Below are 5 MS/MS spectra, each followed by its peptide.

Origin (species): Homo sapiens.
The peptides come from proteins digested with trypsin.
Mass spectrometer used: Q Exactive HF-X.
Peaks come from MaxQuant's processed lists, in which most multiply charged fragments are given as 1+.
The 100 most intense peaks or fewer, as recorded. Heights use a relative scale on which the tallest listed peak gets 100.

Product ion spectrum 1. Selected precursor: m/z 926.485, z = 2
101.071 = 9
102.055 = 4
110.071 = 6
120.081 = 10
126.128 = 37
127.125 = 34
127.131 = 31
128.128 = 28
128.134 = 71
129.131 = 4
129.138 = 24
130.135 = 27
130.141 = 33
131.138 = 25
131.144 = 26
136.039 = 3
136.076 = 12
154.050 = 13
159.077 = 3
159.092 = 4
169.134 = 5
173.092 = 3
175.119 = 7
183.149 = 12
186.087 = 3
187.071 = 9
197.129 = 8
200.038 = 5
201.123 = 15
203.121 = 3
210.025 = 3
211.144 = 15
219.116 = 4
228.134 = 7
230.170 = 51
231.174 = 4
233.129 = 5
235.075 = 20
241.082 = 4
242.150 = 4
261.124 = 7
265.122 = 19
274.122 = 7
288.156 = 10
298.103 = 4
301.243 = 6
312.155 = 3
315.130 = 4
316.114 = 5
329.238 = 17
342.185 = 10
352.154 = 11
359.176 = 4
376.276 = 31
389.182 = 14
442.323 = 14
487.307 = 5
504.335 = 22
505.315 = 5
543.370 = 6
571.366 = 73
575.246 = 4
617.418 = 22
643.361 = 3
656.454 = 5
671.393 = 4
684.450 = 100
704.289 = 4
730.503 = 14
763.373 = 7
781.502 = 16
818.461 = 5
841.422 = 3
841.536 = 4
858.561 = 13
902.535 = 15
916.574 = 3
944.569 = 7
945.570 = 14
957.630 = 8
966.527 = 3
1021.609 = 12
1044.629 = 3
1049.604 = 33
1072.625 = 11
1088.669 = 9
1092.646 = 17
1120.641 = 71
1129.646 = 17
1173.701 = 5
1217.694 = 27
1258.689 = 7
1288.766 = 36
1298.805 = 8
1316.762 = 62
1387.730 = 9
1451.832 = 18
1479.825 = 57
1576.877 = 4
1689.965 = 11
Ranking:
1. (+229.16)-VLELPYQGEELSM(+15.99)V - almost certain, 99%
PTMs: a TMT 6/10/11-plex tag on the N-terminus and oxidation on M13
Theoretical neutral mass: 1850.9539 Da
Share of listed intensity explained: 52%
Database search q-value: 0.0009
Measured neutral mass: 1850.955 Da
Cleavage: one end was not made by the enzyme
Peak annotations:
- 101.071: immonium Q
- 102.055: immonium E
- 126.128: tag reporter
- 127.125: tag reporter
- 127.131: tag reporter
- 128.128: tag reporter
- 128.134: tag reporter
- 129.131: tag reporter
- 129.138: tag reporter
- 130.135: tag reporter
- 130.141: tag reporter
- 131.138: tag reporter
- 131.144: tag reporter
- 136.076: immonium Y
- 201.123: y2-CH4SO
- 230.170: intact tag
- 231.174: intact tag isotope
- 265.122: y2
- 288.156: y3-CH4SO
- 298.103: internal GEE-H2O
- 301.243: a1
- 315.130: internal QGE
- 316.114: internal GEE
- 329.238: b1
- 352.154: y3
- 389.182: internal PYQ
- 442.323: b2
- 543.370: a3
- 571.366: b3
- 575.246: internal PYQGE
- 656.454: a4
- 684.450: b4
- 704.289: internal PYQGEE
- 781.502: b5
- 916.574: a6
- 944.569: b6
- 1044.629: a7
- 1072.625: b7
- 1129.646: b8
- 1258.689: b9
- 1387.730: b10

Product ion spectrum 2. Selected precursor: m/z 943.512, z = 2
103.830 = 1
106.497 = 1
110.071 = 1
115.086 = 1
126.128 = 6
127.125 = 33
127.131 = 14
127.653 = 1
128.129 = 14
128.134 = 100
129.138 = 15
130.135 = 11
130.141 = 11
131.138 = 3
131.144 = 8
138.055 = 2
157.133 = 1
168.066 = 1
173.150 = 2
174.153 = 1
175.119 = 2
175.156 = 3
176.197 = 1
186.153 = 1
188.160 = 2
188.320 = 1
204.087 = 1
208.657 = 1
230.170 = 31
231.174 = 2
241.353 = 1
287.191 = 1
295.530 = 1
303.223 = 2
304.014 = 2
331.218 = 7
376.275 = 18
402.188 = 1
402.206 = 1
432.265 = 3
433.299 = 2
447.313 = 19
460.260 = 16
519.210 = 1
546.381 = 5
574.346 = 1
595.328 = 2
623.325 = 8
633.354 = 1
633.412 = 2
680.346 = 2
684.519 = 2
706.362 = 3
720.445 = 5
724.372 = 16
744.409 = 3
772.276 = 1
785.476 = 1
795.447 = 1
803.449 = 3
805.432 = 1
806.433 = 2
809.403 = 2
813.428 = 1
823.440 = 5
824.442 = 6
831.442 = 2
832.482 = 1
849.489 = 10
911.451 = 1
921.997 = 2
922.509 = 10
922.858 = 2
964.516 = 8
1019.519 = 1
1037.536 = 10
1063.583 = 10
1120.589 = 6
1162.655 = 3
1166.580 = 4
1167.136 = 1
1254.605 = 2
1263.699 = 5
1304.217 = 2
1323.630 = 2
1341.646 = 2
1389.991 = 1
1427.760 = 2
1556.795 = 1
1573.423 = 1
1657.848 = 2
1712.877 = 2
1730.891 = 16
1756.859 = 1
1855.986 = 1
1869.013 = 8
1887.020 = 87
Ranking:
1. (+229.16)-TEYTVVDESSVAK(+229.16) - almost certain, 99%
PTMs: a TMT 6/10/11-plex tag on the N-terminus and a TMT 6/10/11-plex tag on K13
Theoretical neutral mass: 1885.0086 Da
Share of listed intensity explained: 68%
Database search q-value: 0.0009
Measured neutral mass: 1885.009 Da
Cleavage: one end was not made by the enzyme
Peak annotations:
- 126.128: tag reporter
- 127.125: tag reporter
- 127.131: tag reporter
- 128.129: tag reporter
- 128.134: tag reporter
- 129.138: tag reporter
- 130.135: tag reporter
- 130.141: tag reporter
- 131.138: tag reporter
- 131.144: tag reporter
- 230.170: intact tag
- 231.174: intact tag isotope
- 303.223: a1
- 331.218: b1
- 376.275: y1
- 432.265: a2
- 447.313: y2
- 460.260: b2
- 546.381: y3
- 595.328: a3
- 623.325: b3
- 633.412: y4
- 706.362: b4-H2O
- 720.445: y5
- 724.372: b4
- 795.447: a5
- 805.432: b5-H2O
- 823.440: b5
- 849.489: y6
- 922.509: b6
- 964.516: y7
- 1019.519: b7-H2O
- 1037.536: b7
- 1063.583: y8
- 1162.655: y9
- 1166.580: b8
- 1263.699: y10

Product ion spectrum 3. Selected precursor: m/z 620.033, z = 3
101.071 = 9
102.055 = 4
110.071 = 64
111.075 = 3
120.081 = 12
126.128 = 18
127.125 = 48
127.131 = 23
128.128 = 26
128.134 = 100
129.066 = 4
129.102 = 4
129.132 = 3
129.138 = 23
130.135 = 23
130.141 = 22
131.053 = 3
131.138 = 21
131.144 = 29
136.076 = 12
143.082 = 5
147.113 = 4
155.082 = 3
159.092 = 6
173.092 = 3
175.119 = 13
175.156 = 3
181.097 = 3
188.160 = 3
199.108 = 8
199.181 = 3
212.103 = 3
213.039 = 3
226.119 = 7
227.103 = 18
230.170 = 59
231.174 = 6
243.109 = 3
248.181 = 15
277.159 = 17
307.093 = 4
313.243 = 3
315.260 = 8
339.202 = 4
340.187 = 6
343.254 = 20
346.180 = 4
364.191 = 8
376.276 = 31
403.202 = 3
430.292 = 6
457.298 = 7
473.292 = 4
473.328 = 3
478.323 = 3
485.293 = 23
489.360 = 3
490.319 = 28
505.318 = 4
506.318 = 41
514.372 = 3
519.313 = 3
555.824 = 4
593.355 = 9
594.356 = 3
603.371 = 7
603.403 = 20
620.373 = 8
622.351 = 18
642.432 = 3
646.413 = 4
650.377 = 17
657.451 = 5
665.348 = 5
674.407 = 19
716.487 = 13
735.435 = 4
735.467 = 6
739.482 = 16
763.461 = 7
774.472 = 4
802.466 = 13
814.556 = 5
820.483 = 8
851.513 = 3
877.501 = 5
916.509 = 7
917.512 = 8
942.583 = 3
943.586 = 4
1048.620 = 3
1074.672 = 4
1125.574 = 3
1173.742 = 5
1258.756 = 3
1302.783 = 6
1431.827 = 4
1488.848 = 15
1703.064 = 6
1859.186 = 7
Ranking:
1. (+229.16)-IYPAQNPELLNK(+229.16) - almost certain, 99%
PTMs: a TMT 6/10/11-plex tag on the N-terminus and a TMT 6/10/11-plex tag on K12
Theoretical neutral mass: 1857.0766 Da
Share of listed intensity explained: 58%
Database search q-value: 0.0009
Measured neutral mass: 1857.077 Da
Cleavage: one end was not made by the enzyme
Peak annotations:
- 101.071: immonium Q
- 102.055: immonium E
- 126.128: tag reporter
- 127.125: tag reporter
- 127.131: tag reporter
- 128.128: tag reporter
- 128.134: tag reporter
- 129.132: tag reporter
- 129.138: tag reporter
- 130.135: tag reporter
- 130.141: tag reporter
- 131.138: tag reporter
- 131.144: tag reporter
- 136.076: immonium Y
- 230.170: intact tag
- 231.174: intact tag isotope
- 315.260: a1
- 340.187: internal PEL
- 343.254: b1
- 376.276: y1
- 473.292: y2-NH3
- 478.323: a2
- 490.319: y2
- 506.318: b2
- 603.371: b3
- 603.403: y3
- 646.413: a4
- 674.407: b4
- 716.487: y4
- 774.472: a5
- 802.466: b5
- 916.509: b6
- 942.583: y6
- 1125.574: b8-NH3

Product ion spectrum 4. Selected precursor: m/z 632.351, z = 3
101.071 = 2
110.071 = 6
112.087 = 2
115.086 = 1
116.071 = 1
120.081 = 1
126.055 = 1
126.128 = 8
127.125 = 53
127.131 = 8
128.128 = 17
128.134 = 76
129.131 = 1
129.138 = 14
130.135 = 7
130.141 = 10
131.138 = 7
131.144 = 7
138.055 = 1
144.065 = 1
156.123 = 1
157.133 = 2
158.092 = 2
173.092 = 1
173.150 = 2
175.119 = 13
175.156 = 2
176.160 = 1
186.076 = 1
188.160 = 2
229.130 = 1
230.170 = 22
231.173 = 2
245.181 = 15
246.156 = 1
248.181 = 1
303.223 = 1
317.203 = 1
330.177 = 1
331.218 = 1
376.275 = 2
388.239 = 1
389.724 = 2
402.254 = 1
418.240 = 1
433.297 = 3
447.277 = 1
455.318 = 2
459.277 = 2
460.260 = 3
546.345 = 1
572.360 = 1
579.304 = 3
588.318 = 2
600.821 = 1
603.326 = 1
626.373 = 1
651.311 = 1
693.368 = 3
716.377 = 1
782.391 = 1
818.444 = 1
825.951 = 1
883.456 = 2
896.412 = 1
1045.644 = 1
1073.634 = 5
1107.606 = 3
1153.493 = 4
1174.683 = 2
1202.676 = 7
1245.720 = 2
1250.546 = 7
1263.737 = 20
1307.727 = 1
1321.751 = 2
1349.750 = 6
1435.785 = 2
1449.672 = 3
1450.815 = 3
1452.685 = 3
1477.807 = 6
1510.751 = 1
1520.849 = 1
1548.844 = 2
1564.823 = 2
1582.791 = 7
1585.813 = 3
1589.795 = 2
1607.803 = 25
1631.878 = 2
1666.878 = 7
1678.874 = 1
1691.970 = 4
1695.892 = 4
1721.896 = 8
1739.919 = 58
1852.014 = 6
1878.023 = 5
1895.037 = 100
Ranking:
1. (+229.16)-TEQQK(+229.16)EFQATAR - highly likely, 90%
PTMs: a TMT 6/10/11-plex tag on the N-terminus and a TMT 6/10/11-plex tag on K5
Theoretical neutral mass: 1894.0314 Da
Share of listed intensity explained: 63%
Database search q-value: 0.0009
Measured neutral mass: 1894.031 Da
Cleavage: one end was not made by the enzyme
Peak annotations:
- 101.071: immonium Q
- 112.087: immonium R-NH3
- 120.081: immonium F
- 126.128: tag reporter
- 127.125: tag reporter
- 127.131: tag reporter
- 128.128: tag reporter
- 128.134: tag reporter
- 129.131: tag reporter
- 129.138: tag reporter
- 130.135: tag reporter
- 130.141: tag reporter
- 131.138: tag reporter
- 131.144: tag reporter
- 158.092: y1-NH3
- 175.119: y1
- 229.130: y2-NH3
- 230.170: intact tag
- 231.173: intact tag isotope
- 246.156: y2
- 303.223: a1
- 330.177: y3-NH3
- 331.218: b1
- 418.240: y4
- 460.260: b2
- 588.318: b3
- 693.368: y6
- 716.377: b4
- 1045.644: a5
- 1073.634: b5
- 1174.683: a6
- 1202.676: b6
- 1307.727: y9
- 1321.751: a7
- 1349.750: b7
- 1435.785: y10
- 1477.807: b8
- 1520.849: a9
- 1548.844: b9
- 1564.823: y11
- 1631.878: b10-H2O
- 1895.037: p

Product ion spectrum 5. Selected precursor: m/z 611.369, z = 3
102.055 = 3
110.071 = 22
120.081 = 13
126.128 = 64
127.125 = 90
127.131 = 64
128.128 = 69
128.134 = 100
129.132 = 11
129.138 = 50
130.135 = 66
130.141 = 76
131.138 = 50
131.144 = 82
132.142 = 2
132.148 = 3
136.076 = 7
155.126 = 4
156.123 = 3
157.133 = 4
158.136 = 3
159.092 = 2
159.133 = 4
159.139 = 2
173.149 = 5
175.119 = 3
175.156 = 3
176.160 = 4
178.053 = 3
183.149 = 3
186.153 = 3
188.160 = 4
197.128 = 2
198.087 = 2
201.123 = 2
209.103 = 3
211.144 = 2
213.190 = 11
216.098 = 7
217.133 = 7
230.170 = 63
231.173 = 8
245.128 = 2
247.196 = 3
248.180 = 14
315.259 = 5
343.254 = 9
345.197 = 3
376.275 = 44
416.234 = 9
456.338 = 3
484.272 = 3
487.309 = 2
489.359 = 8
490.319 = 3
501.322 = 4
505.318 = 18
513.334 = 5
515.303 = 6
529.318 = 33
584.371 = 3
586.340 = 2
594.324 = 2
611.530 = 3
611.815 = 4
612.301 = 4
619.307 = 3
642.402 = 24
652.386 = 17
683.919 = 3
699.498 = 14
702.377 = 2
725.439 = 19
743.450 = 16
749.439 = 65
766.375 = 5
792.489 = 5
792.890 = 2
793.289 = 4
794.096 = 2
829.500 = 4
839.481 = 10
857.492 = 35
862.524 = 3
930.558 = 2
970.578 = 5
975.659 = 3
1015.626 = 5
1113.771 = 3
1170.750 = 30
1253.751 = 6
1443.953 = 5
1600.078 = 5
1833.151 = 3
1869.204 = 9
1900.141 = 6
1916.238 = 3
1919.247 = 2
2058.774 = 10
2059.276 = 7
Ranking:
1. (+229.16)-DALITNILPFEK(+229.16) - almost certain, 99%
PTMs: a TMT 6/10/11-plex tag on the N-terminus and a TMT 6/10/11-plex tag on K12
Theoretical neutral mass: 1831.0861 Da
Share of listed intensity explained: 78%
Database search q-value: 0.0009
Measured neutral mass: 1831.085 Da
Cleavage: one end was not made by the enzyme
Peak annotations:
- 102.055: immonium E
- 120.081: immonium F
- 126.128: tag reporter
- 127.125: tag reporter
- 127.131: tag reporter
- 128.128: tag reporter
- 128.134: tag reporter
- 129.132: tag reporter
- 129.138: tag reporter
- 130.135: tag reporter
- 130.141: tag reporter
- 131.138: tag reporter
- 131.144: tag reporter
- 132.142: tag reporter isotope
- 132.148: tag reporter isotope
- 183.149: internal LP-CO
- 198.087: internal TN-H2O
- 211.144: internal LP
- 216.098: internal TN
- 217.133: internal PF-CO
- 230.170: intact tag
- 231.173: intact tag isotope
- 245.128: internal PF
- 345.197: b1
- 376.275: y1
- 416.234: b2
- 487.309: y2-H2O
- 501.322: a3
- 505.318: y2
- 529.318: b3
- 642.402: b4
- 652.386: y3
- 725.439: b5-H2O
- 743.450: b5
- 749.439: y4
- 829.500: a6
- 839.481: b6-H2O
- 857.492: b6
- 862.524: y5
- 970.578: b7